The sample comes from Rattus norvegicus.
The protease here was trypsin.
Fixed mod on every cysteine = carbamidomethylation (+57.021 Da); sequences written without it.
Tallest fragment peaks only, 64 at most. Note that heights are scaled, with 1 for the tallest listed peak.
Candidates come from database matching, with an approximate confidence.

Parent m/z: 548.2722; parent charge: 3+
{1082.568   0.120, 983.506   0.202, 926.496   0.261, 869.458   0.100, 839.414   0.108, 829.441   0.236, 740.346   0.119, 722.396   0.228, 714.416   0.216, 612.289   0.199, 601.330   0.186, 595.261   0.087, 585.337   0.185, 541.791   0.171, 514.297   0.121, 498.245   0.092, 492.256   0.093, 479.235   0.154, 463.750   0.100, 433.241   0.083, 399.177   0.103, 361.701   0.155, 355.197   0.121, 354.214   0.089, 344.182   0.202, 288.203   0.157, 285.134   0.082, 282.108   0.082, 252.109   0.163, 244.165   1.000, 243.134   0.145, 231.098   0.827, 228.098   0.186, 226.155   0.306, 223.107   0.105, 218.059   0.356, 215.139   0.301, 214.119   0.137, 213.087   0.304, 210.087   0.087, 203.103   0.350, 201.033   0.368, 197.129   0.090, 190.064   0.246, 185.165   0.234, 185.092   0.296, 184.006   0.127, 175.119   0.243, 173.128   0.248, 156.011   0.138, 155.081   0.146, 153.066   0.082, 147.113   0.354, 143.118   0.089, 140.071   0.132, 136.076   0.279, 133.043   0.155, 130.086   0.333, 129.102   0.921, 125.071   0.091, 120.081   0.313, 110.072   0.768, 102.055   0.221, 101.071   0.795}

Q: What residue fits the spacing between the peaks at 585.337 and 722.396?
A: The spacing of 137.059 matches histidine (H), whose residue mass is 137.059.

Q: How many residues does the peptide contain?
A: 14 residues in total.

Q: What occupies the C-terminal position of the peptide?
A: Lysine (K).

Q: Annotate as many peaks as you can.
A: 147.113 y1, 244.165 y2, 585.337 y5, 722.396 y6, 361.701 y6²⁺, 869.458 y7, 983.506 y8, 492.256 y8²⁺, 1082.568 y9, 541.791 y9²⁺, 218.059 b2, 129.102 y1-H2O, 130.086 y1-NH3, 226.155 y2-H2O, 354.214 y3-H2O, 355.197 y3-NH3, 190.064 a2, 344.182 internal-TEI, 399.177 internal-NFH, 479.235 internal-HNVQ, 498.245 internal-VNFH, 101.071 Q immonium, 102.055 E immonium, 110.072 H immonium, 120.081 F immonium, 133.043 C(cam) immonium

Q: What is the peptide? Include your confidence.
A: GCTEIVNFHNVQPK (99%)